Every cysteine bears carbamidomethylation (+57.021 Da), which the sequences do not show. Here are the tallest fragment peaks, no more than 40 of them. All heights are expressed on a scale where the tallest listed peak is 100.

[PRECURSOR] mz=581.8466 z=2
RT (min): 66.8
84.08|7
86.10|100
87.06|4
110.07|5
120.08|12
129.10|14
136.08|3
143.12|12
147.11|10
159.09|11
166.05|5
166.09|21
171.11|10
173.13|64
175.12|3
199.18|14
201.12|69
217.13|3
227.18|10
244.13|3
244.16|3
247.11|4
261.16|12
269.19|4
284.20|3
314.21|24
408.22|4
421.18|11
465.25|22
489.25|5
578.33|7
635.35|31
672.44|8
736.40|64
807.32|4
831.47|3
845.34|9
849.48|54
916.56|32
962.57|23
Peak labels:
imm. K-NH3 84.08
imm. L/I 86.10
imm. N 87.06
imm. F 120.08
y1-H2O 129.10
GL-CO internal 143.12
y1 147.11
GL internal 171.11
a2 173.13
LI-CO internal 199.18
b2 201.12
LI internal 227.18
y2-NH3 244.13
y2 261.16
b3 314.21
y3 408.22
y4 465.25
y5 578.33
y6 635.35
y7 736.40
y8-H2O 831.47
y8 849.48
y9 962.57
Best match: SLILTGLGFNK
Chance of being right: 99%
Mods: none; Chemical formula: C54H91N13O15; Monoisotopic mass: 1161.6758 Da; Share of listed intensity explained: 81%; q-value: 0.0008; Observed mass: 1161.679 Da; Specificity: one end was not made by the enzyme; Order not shown by the fragments: S1-L2

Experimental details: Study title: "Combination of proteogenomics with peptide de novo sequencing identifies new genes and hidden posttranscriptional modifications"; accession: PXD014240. Sampled organism(s): Sordaria macrospora. Sample details: strain: R19027 (wild type); genotype: wild type; genome: PRJNA391581; material: mycelium; time: 7 days; medium: BMM liquid medium; method: trypsin digestion, pH 8. Proteins were cut into peptides with trypsin.